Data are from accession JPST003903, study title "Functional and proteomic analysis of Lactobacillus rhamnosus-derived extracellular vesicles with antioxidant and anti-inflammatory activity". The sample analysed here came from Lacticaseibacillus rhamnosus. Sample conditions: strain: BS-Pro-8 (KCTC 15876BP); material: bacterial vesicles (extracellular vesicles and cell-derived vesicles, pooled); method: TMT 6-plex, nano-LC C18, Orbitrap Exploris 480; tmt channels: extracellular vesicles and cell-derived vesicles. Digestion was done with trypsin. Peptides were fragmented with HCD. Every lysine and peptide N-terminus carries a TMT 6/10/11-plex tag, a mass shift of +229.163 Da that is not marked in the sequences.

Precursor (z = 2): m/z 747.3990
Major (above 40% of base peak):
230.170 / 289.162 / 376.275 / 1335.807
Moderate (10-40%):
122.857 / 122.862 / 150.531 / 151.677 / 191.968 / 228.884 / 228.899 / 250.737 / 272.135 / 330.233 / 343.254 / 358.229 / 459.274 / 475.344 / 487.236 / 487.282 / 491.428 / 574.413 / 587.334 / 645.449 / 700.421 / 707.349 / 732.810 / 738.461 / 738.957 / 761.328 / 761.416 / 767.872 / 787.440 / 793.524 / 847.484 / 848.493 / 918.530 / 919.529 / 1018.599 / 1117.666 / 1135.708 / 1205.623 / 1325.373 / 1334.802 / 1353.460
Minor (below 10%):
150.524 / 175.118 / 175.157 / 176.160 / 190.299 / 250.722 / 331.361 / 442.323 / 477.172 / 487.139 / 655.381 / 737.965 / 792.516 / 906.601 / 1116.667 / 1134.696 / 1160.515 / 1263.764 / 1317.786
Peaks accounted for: y1 175.118; y2 289.162; y6 707.349; b1 343.254; b2 442.323; b5 787.440; b9 1205.623; y2-NH3 272.135; intact tag 230.170
Top candidate: LVETDVFGDNR
Chance of being right: 90%
Modified residues: only the fixed ones
Chemical formula: C62[13C]4H105N16[15N]O22
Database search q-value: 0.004
Precursor neutral mass: 1492.783 Da
Order not shown by the fragments: E3-D5, V6-D9